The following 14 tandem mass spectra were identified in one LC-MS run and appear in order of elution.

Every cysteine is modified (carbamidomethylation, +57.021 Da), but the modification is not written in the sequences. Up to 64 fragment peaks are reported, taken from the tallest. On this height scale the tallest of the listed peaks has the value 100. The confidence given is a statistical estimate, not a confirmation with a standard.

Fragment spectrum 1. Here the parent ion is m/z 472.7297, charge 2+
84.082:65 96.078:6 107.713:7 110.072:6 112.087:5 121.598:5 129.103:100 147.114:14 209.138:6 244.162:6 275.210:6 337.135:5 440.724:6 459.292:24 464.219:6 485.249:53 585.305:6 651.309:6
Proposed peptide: KTYGSNM[Oxidation]K
Match confidence: 0.90
Other contenders: n/a
PTMs: oxidation on M7
Elemental formula: C39H65N11O14S
Bonds covered: 2 of 7
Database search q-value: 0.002
Species: Nasonia vitripennis
Explained peaks: {"84.08": "immonium K-NH3", "129.10": "y1-H2O", "147.11": "y1", "464.22": "precursor-NH3++", "651.31": "b6"}

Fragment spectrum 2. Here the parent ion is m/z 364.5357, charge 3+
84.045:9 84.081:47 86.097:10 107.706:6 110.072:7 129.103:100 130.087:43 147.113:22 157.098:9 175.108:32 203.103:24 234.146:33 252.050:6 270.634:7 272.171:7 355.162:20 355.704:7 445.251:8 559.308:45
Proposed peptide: TTTTKPVESK
Match confidence: 0.90
Other contenders: n/a
PTMs: none
Elemental formula: C46H82N12O18
Bonds covered: 4 of 9
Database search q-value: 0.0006
Species: Nasonia vitripennis
Explained peaks: {"84.05": "immonium E-H2O", "84.08": "immonium K-NH3", "129.10": "y1-H2O", "130.09": "y1-NH3", "147.11": "y1", "175.11": "a2", "203.10": "b2", "234.15": "y2", "445.25": "y8++", "559.31": "y5"}

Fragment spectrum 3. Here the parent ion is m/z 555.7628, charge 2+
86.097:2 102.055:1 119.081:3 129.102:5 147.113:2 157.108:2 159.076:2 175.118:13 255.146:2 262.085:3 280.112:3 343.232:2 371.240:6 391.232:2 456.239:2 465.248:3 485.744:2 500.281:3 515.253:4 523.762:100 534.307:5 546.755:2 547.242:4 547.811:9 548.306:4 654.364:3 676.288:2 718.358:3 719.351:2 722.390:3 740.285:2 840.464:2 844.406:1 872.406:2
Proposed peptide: CFM[Oxidation]REPVR
Match confidence: 0.90
Other contenders: n/a
PTMs: oxidation on M3
Elemental formula: C46H75N15O13S2
Bonds covered: 3 of 7
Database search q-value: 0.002
Explained peaks: {"102.06": "immonium E", "157.11": "y1-H2O", "175.12": "y1", "280.11": "a2", "371.24": "y3", "500.28": "y4", "523.76": "precursor-CH4SO++", "546.76": "precursor-H2O++", "547.24": "precursor-NH3++", "676.29": "b5-CH4SO", "740.29": "b5", "872.41": "b7-CH4SO"}

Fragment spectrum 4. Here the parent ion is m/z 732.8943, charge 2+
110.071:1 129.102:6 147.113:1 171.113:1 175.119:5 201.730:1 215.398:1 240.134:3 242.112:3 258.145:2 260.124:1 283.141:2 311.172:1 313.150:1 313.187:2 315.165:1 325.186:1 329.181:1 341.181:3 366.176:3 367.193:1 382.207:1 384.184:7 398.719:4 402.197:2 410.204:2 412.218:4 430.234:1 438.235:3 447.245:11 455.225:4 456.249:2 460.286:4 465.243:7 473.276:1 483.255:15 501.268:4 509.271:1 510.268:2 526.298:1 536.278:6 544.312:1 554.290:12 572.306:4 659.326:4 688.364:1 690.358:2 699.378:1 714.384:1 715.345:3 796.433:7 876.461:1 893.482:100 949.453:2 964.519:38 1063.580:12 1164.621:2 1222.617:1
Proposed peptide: AATGTVAPPPTAASPR
Match confidence: 0.99
Other contenders: n/a
PTMs: none
Elemental formula: C63H105N19O21
Bonds covered: 9 of 15
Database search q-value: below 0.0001
Explained peaks: {"171.11": "int(VA)", "175.12": "y1", "240.13": "int(GTV-H2O)", "242.11": "int(TGT-H2O)", "258.15": "int(GTV)", "260.12": "int(TGT)", "283.14": "b4-H2O", "329.18": "int(GTVA)", "341.18": "int(PTAA)", "384.18": "b5-H2O", "398.72": "y8++", "402.20": "b5", "430.23": "y4", "438.24": "y9-H2O++", "447.25": "y9++", "483.26": "b6-H2O", "501.27": "b6", "544.31": "a7", "554.29": "b7-H2O", "572.31": "b7", "688.36": "y15-H2O++", "699.38": "y7", "796.43": "y8", "876.46": "y9-NH3", "893.48": "y9", "964.52": "b11", "1063.58": "y11", "1164.62": "y12"}

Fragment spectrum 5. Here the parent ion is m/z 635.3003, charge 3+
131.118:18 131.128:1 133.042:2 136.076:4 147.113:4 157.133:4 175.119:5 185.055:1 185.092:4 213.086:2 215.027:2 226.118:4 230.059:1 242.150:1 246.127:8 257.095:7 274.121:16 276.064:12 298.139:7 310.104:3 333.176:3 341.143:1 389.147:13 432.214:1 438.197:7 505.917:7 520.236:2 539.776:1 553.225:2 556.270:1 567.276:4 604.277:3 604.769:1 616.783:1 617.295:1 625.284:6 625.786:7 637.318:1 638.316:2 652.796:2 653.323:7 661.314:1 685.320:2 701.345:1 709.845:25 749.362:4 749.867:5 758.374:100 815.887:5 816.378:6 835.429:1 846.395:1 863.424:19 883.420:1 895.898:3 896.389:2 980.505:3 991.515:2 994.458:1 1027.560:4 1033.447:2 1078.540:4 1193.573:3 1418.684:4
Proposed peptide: LCDPPQDSKPQASFGEK
Match confidence: 0.99
Other contenders: n/a
PTMs: only the fixed ones
Elemental formula: C81H126N22O29S
Bonds covered: 13 of 16
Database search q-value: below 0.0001
Species: Nasonia vitripennis
Explained peaks: {"133.04": "immonium C(cam)", "147.11": "y1", "185.09": "int(DP-CO)", "213.09": "int(DP)", "226.12": "int(PQ)", "246.13": "a2", "274.12": "b2", "276.06": "int(CD)", "333.18": "y3", "341.14": "int(PQD)", "389.15": "b3", "432.21": "y8++", "438.20": "int(DPPQ)", "505.92": "y14+++", "539.78": "y10++", "556.27": "int(PQDSK)", "567.28": "y5", "625.28": "b11-NH3++", "625.79": "b11-NH3++ 13C", "638.32": "y6", "653.32": "int(PPQDSK)", "661.31": "y12++", "709.85": "y13++", "749.36": "y14-H2O++", "749.87": "y14-NH3++", "758.37": "y14++", "815.89": "y15++", "846.40": "y8-NH3", "863.42": "y8", "895.90": "y16++", "991.52": "y9", "1078.54": "y10", "1193.57": "y11", "1418.68": "y13"}

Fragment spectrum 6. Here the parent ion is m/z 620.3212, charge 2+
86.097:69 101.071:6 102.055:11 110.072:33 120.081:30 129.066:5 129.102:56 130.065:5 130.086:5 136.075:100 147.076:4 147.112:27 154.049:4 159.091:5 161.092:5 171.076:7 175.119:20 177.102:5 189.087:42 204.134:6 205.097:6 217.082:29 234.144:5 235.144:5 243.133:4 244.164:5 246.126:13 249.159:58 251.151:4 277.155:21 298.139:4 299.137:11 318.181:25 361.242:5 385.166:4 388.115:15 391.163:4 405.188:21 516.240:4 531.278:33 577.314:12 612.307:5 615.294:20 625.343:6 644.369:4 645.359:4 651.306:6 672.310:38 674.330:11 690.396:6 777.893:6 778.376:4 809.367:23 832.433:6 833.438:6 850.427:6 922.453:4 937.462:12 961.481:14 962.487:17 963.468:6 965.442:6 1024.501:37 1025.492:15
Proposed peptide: GFLLHGPPGCGK
Match confidence: 0.99
Other contenders: n/a
PTMs: only the fixed ones
Elemental formula: C56H86N16O14S
Bonds covered: 7 of 11
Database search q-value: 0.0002
Explained peaks: {"86.10": "immonium L/I", "110.07": "immonium H", "120.08": "immonium F", "129.10": "y1-H2O", "130.09": "y1-NH3", "147.11": "y1", "177.10": "a2", "204.13": "y2", "205.10": "b2", "318.18": "b3", "405.19": "y8++", "615.29": "y6", "625.34": "b6", "672.31": "y7", "809.37": "y8", "922.45": "y9"}
Looks chimeric with: SESSCLSELTK (2+, m/z 620.79): b2 217.08, y3 361.24, y5 577.31, y6 690.40, y7 850.43, y8 937.46, y9 1024.50

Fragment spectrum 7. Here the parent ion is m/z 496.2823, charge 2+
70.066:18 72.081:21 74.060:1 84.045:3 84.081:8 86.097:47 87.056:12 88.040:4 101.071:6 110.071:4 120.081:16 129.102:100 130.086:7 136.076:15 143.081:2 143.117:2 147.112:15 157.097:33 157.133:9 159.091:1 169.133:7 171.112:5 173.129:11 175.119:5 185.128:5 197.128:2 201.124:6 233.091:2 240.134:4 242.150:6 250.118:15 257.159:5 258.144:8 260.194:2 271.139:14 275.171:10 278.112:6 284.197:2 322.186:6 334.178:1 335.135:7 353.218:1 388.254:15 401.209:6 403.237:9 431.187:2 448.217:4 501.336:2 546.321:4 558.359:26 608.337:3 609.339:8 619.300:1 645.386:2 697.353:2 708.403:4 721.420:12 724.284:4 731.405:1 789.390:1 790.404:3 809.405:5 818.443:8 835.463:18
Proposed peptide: GVNYGILQK
Match confidence: 0.99
Other contenders: n/a
PTMs: none
Elemental formula: C45H74N12O13
Bonds covered: 7 of 8
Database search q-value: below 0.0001
Species: Nasonia vitripennis
Explained peaks: {"72.08": "immonium V", "84.05": "immonium Q-NH3", "84.08": "immonium K-NH3", "86.10": "immonium L/I", "87.06": "immonium N", "101.07": "immonium Q", "129.10": "a2", "130.09": "y1-NH3", "136.08": "immonium Y", "143.12": "int(GI-CO)", "147.11": "y1", "157.10": "b2", "171.11": "int(GI)", "242.15": "int(LQ)", "250.12": "int(NY-CO)", "257.16": "y2-H2O", "258.14": "y2-NH3", "271.14": "b3", "275.17": "y2", "278.11": "int(NY)", "284.20": "int(GIL)", "335.14": "int(NYG)", "388.25": "y3", "448.22": "int(NYGI)", "501.34": "y4", "558.36": "y5", "721.42": "y6", "818.44": "y7-NH3", "835.46": "y7"}

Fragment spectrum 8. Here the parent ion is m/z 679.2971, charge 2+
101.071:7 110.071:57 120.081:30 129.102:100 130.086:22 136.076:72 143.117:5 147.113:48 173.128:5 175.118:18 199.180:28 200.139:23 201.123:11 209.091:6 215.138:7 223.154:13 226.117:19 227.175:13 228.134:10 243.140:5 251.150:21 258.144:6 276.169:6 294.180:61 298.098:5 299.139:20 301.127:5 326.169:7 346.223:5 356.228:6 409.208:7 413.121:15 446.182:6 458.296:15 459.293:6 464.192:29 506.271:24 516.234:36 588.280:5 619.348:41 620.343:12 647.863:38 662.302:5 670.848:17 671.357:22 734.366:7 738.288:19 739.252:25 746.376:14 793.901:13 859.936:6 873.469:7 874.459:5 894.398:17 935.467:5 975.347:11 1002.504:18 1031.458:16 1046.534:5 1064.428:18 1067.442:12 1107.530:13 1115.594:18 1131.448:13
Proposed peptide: YYHCDPLDFK
Match confidence: 0.99
Other contenders: n/a
PTMs: only the fixed ones
Elemental formula: C63H84N14O18S
Bonds covered: 7 of 9
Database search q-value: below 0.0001
Species: Nasonia vitripennis
Explained peaks: {"110.07": "immonium H", "120.08": "immonium F", "129.10": "y1-H2O", "130.09": "y1-NH3", "136.08": "immonium Y", "147.11": "y1", "276.17": "y2-H2O", "294.18": "y2", "298.10": "int(HC)", "299.14": "a2", "301.13": "int(YH)", "326.17": "int(DPL)", "409.21": "y3", "413.12": "int(HCD)", "446.18": "b3-H2O", "464.19": "b3", "516.23": "y8++", "619.35": "y5", "734.37": "y6", "739.25": "b5", "894.40": "y7", "1031.46": "y8", "1064.43": "b8"}
Looks chimeric with: NKLEGLEDALQK (2+, m/z 679.37): b3 356.23, y4 459.29, y8 873.47, y9 1002.50, y10 1115.59

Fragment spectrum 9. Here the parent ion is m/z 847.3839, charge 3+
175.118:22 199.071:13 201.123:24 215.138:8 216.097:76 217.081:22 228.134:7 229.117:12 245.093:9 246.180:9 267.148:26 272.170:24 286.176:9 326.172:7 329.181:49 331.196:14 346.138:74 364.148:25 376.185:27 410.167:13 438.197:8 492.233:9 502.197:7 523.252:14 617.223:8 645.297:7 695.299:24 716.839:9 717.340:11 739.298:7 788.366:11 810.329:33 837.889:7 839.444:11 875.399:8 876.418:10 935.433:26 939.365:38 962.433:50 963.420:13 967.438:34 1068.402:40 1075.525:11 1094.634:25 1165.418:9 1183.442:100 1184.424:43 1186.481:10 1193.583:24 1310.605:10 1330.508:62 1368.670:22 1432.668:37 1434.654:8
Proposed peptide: TNLYDPGM[Oxidation]AEPM[Oxidation]IISSPYHTDR
Match confidence: 0.90
Other contenders: n/a
PTMs: oxidation on M8 and oxidation on M12
Elemental formula: C109H166N28O38S2
Bonds covered: 9 of 21
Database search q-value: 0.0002
Species: Nasonia vitripennis
Explained peaks: {"175.12": "y1", "199.07": "b2-NH3", "216.10": "b2", "329.18": "b3", "438.20": "y7++", "502.20": "int(PGM[Oxidation]AE)", "716.84": "y12++", "717.34": "y12++ 13C", "788.37": "y6", "875.40": "y7", "962.43": "y8", "967.44": "y17++", "1075.53": "y9", "1432.67": "y12"}

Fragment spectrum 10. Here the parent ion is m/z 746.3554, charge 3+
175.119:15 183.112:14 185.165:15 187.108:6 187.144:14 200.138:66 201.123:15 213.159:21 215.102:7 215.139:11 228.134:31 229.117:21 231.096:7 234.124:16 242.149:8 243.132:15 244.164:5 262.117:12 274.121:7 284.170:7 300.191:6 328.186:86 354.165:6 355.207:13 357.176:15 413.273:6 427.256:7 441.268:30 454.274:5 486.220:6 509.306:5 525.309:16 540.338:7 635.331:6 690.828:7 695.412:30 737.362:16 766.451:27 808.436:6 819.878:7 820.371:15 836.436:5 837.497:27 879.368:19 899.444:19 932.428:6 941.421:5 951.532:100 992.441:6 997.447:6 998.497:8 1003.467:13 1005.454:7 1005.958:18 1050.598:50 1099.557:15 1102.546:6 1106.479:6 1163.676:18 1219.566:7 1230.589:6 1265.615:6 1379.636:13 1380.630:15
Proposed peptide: NLEELMQNGGNNDLGESFKK
Match confidence: 0.90
Other contenders: n/a
PTMs: none
Elemental formula: C93H149N27O35S
Bonds covered: 7 of 19
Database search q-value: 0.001
Species: Nasonia vitripennis
Explained peaks: {"200.14": "a2", "228.13": "b2", "357.18": "b3", "486.22": "b4", "509.31": "y4", "819.88": "y15++", "932.43": "y17-NH3++", "1005.45": "y18++", "1265.62": "y12", "1379.64": "y13", "1380.63": "y13 13C"}
Looks chimeric with: LDVLVNAAGIAVAHK (2+, m/z 745.94): b2 229.12, y2 284.17, b3 328.19, y3 355.21, b4 441.27, y4 454.27, y5 525.31, b5 540.34, y8 766.45, y9 837.50, y10 951.53, y11 1050.60

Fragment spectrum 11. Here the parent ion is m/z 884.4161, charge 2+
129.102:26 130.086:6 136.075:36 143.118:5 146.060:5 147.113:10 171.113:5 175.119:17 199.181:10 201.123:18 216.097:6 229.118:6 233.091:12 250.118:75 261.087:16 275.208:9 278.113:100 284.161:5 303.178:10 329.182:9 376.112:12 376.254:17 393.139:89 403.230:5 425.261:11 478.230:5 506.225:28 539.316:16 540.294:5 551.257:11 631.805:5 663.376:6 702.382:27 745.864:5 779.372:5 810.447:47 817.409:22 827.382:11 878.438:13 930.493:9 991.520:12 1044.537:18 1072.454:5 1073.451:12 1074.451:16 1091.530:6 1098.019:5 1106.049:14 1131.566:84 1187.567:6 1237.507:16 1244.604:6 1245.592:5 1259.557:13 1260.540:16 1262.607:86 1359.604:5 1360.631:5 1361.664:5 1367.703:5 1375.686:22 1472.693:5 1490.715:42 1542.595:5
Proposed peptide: NYDIMSNIDYYTKK
Match confidence: 0.99
Other contenders: n/a
PTMs: none
Elemental formula: C79H118N18O26S
Bonds covered: 12 of 13
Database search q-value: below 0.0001
Species: Nasonia vitripennis
Explained peaks: {"129.10": "y1-H2O", "130.09": "y1-NH3", "136.08": "immonium Y", "147.11": "y1", "201.12": "int(DI-CO)", "229.12": "int(DI)", "250.12": "a2", "261.09": "b2-NH3", "275.21": "y2", "278.11": "b2", "376.11": "b3-NH3", "376.25": "y3", "393.14": "b3", "478.23": "a4", "506.23": "b4", "539.32": "y4", "631.81": "y10++", "702.38": "y5", "745.86": "y12++", "817.41": "y6", "930.49": "y7", "1044.54": "y8", "1131.57": "y9", "1244.60": "y10-H2O", "1245.59": "y10-NH3", "1262.61": "y10", "1375.69": "y11", "1472.69": "y12-H2O", "1490.72": "y12"}

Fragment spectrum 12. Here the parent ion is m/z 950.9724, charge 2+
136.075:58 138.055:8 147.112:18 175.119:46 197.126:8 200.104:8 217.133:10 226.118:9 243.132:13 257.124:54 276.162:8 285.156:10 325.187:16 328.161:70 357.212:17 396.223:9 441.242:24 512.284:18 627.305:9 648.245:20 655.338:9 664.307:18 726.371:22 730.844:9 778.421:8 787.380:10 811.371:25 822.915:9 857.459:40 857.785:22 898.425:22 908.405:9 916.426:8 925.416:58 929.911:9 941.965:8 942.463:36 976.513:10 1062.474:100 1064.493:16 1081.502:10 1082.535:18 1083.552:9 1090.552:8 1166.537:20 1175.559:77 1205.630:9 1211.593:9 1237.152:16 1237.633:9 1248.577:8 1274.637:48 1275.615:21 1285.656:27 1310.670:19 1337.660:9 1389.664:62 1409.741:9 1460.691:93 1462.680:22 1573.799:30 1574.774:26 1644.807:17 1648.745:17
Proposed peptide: GAQALADVLHNFSCLER
Match confidence: 0.99
Other contenders: n/a
PTMs: only the fixed ones
Elemental formula: C81H129N25O26S
Bonds covered: 11 of 16
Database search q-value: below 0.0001
Species: Nasonia vitripennis
Explained peaks: {"175.12": "y1", "200.10": "int(AQ)", "243.13": "int(LE)", "257.12": "b3", "328.16": "b4", "441.24": "b5", "512.28": "b6", "627.31": "b7", "664.31": "y5", "726.37": "b8", "730.84": "y12++", "787.38": "y13++", "811.37": "y6", "822.92": "y14++", "908.41": "y7-NH3", "925.42": "y7", "941.97": "precursor-H2O++", "942.46": "precursor-NH3++", "976.51": "b10", "1062.47": "y8", "1090.55": "b11", "1175.56": "y9", "1237.63": "b12", "1274.64": "y10", "1389.66": "y11", "1460.69": "y12", "1573.80": "y13", "1644.81": "y14"}

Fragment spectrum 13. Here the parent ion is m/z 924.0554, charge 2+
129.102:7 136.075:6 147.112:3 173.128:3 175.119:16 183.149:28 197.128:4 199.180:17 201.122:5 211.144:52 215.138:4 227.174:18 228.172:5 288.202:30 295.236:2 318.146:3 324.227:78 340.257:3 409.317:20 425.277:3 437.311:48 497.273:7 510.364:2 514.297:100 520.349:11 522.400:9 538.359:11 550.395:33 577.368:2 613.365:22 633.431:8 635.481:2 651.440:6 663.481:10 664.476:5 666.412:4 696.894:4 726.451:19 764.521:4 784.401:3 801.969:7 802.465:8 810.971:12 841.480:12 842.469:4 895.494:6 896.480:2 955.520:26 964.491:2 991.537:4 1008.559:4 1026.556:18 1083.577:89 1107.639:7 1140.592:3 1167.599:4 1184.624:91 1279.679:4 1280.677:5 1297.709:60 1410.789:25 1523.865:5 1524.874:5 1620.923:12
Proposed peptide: LLPLLLTGANDIVPEIR
Match confidence: 0.99
Other contenders: n/a
PTMs: none
Elemental formula: C85H147N21O24
Bonds covered: 14 of 16
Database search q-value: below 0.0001
Species: Nasonia vitripennis
Explained peaks: {"175.12": "y1", "183.15": "int(LP-CO)", "197.13": "int(VP)", "199.18": "a2", "211.14": "int(LP)", "215.14": "int(LT)", "227.17": "b2", "288.20": "y2", "324.23": "b3", "340.26": "int(LLL)", "409.32": "a4", "437.31": "b4", "497.27": "y4-NH3", "514.30": "y4", "522.40": "a5", "538.36": "int(PLLLT)", "550.40": "b5", "613.37": "y5", "635.48": "a6", "663.48": "b6", "696.89": "y13-H2O++", "726.45": "y6", "764.52": "b7", "801.97": "y15-H2O++", "802.47": "y15-H2O++ 13C", "810.97": "y15++", "841.48": "y7", "955.52": "y8", "1026.56": "y9", "1083.58": "y10", "1167.60": "y11-NH3", "1184.62": "y11", "1280.68": "y12-NH3", "1297.71": "y12", "1410.79": "y13", "1523.87": "y14", "1524.87": "y14 13C", "1620.92": "y15"}

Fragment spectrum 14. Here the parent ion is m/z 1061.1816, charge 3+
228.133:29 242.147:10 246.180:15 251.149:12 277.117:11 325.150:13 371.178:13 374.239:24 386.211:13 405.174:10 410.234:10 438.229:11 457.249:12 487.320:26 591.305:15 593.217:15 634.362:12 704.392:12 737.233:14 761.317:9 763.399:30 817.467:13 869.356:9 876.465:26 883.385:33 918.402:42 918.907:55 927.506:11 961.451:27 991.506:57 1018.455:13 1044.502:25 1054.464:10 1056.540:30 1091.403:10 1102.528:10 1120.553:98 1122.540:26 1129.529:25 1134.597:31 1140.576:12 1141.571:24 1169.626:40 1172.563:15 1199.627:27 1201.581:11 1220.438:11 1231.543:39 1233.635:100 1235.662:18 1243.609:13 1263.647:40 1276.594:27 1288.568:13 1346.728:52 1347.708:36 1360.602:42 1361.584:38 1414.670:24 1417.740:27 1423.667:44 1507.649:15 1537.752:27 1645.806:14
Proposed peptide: FDDTNPAKENVEFEQAILEDLEM[Oxidation]LQVK
Match confidence: 0.99
Other contenders: n/a
PTMs: oxidation on M23
Elemental formula: C139H217N33O50S
Bonds covered: 16 of 26
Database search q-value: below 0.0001
Species: Nasonia vitripennis
Explained peaks: {"246.18": "y2", "374.24": "y3", "405.17": "int(FEQ)", "487.32": "y4", "593.22": "b5", "634.36": "y5", "761.32": "b7", "763.40": "y6", "918.40": "b16++", "918.91": "b16++ 13C", "927.51": "y8-CH4SO", "991.51": "y8", "1018.46": "b9", "1102.53": "y9-H2O", "1120.55": "y9", "1231.54": "b11", "1233.64": "y10", "1346.73": "y11", "1360.60": "b12", "1417.74": "y12", "1507.65": "b13"}

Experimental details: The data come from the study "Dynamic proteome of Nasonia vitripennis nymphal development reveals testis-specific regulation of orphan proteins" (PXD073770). Organism of origin: Nasonia vitripennis. The proteins had been digested by trypsin. Mass spectrometer: Q Exactive HF.